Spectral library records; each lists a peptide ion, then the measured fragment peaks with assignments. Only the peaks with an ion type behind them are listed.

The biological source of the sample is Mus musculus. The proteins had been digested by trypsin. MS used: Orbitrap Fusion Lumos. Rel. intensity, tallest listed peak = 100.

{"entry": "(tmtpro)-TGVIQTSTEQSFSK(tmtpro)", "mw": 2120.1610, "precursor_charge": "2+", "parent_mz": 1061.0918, "mz": [562.354,675.439,803.498,534.359,463.283,538.353,451.320,772.453,685.425,305.216,406.262,904.542,900.526,991.579,1029.549,1318.689,647.447,1221.663], "ab": [100,57,44,41,41,37,37,35,32,28,25,23,17,15,14,12,11,9], "ion": ["b3","b4","b5","a3","b2","y2","y1","y4","y3","whole tag","b1","b6","y5","b7","y6","y9","a4","b9"]}
Chance of being right: 99%